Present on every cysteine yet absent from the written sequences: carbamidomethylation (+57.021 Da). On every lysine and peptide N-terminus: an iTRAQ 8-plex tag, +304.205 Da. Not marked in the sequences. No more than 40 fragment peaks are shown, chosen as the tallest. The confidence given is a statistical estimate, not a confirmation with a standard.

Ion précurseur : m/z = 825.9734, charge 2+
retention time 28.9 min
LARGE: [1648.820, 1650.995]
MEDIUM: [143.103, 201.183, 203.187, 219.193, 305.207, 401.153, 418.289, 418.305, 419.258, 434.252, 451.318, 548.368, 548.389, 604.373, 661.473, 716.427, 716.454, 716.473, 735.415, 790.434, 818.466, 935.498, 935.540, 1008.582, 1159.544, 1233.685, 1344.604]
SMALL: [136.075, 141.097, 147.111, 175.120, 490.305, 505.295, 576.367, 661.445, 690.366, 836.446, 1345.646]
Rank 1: IWMTVPAPK
Estimated probability: 99%
Alternatives: none
Modified residues: only the fixed ones; Molecular formula: C64[13C]14H127N17[15N]2O17S; Calculated monoisotopic mass: 1649.9788 Da; Precursor error: -28.2 ppm; Explained intensity: 33%; Bonds covered: 7 of 8; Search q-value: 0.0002; Precursor neutral mass: 1649.932 Da; Order not shown by the fragments: P6-A7
Labelled peaks: 305.207 whole tag, 418.289 b1, 451.318 y1, 548.368 y2, 576.367 a2, 604.373 b2, 716.454 y4, 735.415 b3, 818.466 b4-H2O, 836.446 b4, 935.540 b5, 1233.685 y8, 1650.995 p

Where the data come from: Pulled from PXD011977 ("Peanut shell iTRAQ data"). This one is from Arachis hypogaea. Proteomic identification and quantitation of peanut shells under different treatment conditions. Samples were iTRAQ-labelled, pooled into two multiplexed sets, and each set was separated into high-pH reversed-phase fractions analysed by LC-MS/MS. Sample details: run type: fraction series; material: shell; extract: high-pH reversed-phase peptide fraction; itraq channels: mixed treatment conditions. The protease here was trypsin. The instrument was TripleTOF 5600.